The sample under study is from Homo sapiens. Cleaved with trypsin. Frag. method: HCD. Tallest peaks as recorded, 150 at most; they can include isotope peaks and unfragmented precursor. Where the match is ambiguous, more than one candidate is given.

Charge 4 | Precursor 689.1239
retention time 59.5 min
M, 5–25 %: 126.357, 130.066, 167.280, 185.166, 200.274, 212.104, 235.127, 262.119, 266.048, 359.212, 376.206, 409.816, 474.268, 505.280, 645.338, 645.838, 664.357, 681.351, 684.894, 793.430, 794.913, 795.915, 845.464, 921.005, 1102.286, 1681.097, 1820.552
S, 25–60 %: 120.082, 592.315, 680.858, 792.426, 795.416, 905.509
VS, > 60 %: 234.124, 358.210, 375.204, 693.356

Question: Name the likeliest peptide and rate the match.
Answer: NFIVQSRPEFAALDFILVTSFPNK
P(correct): 99%

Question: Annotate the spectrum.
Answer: [(358.210, "y3"), (505.280, "y4"), (592.315, "y5"), (693.356, "y6"), (792.426, "y7"), (905.509, "y8"), (262.119, "b2"), (375.204, "b3"), (474.268, "b4"), (845.464, "b7"), (645.338, "b11++"), (680.858, "b12++"), (794.913, "b14++"), (234.124, "a2"), (212.104, "internal PN"), (120.082, "immonium F"), (235.127, "a2 13C"), (359.212, "y3 13C"), (376.206, "b3 13C"), (645.838, "b11++ 13C"), (793.430, "y7 13C")]

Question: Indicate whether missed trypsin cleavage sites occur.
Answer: None.

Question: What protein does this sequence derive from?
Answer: UBX domain-containing protein 2B (UBXN2B, Q14CS0), residues 284 to 307.

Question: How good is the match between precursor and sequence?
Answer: The calculated m/z is 689.1220, so the error is +2.8 ppm.